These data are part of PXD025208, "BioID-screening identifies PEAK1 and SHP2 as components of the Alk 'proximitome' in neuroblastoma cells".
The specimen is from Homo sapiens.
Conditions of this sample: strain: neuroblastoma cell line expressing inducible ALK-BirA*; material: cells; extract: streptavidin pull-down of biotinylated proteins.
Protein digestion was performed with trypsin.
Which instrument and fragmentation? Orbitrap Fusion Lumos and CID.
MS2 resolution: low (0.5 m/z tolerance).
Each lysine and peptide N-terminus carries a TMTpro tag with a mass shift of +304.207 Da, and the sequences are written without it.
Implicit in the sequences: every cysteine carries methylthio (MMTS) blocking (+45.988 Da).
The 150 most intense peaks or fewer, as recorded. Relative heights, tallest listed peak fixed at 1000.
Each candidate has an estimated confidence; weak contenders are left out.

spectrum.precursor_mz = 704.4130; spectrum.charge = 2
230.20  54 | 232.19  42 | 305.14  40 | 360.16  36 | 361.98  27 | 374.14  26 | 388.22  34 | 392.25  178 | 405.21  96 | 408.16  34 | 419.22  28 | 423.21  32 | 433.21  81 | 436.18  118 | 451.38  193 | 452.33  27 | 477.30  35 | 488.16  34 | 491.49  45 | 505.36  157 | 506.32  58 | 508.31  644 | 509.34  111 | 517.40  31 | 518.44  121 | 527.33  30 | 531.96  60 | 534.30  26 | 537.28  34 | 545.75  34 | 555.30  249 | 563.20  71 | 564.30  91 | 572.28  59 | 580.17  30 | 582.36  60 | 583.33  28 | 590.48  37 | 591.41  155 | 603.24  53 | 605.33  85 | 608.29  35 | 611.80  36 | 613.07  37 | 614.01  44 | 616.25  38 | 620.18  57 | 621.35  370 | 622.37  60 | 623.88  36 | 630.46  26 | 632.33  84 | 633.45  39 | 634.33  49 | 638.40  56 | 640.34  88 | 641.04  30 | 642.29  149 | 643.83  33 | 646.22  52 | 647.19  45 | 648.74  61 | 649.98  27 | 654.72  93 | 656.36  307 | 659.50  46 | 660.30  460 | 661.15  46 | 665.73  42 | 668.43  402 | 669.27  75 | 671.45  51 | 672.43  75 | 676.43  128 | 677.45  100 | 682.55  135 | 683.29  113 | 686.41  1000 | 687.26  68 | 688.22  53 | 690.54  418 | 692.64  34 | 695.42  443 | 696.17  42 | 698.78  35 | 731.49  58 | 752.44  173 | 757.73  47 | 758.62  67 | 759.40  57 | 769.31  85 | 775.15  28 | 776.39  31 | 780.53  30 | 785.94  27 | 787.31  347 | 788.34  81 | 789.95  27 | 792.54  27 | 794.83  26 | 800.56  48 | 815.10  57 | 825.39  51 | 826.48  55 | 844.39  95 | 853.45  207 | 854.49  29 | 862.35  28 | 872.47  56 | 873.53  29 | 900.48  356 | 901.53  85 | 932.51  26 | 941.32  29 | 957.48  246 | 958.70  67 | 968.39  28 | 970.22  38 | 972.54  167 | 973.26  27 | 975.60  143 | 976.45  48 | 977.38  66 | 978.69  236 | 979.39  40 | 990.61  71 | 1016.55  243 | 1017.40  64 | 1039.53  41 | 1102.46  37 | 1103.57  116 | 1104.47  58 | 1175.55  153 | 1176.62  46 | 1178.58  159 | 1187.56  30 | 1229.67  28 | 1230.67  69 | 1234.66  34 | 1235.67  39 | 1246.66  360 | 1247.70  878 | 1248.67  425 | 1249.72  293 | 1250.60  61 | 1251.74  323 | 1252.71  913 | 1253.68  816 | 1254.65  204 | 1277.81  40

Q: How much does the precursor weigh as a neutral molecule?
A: Neutral mass = 2 × (m/z − 1.00728) = 1406.811 Da.

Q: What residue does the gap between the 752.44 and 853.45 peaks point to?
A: Difference 101.01, in line with threonine (T) (residue mass 101.05).

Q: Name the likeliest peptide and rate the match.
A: SYTMIGK 0.99

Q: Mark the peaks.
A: y1 at 451.38 | y2 at 508.31 | y3 at 621.35 | y4 at 752.44 | y5 at 853.45 | y6 at 1016.55 | b1 at 392.25 | b2 at 555.30 | b3 at 656.36 | b4 at 787.31 | b5 at 900.48 | b6 at 957.48 | y1-H2O at 433.21 | b2-H2O at 537.28 | b3-H2O at 638.40 | b4-H2O at 769.31 | a2 at 527.33 | parent-H2O(2+) at 695.42 | y1 13C at 452.33 | y2 13C at 509.34 | y3 13C at 622.37 | b4 13C at 788.34 | y5 13C at 854.49 | b5 13C at 901.53 | y6 13C at 1017.40

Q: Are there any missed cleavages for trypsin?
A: No missed sites.

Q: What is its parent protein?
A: Kinesin-like protein KIF26A (KIF26A, Q9ULI4), residues 476 to 482; the same sequence is also encoded elsewhere (other genes: 1).

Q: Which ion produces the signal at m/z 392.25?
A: The ion b1 gives the peak at m/z 392.25; it corresponds to the first residue (S), charge 1+.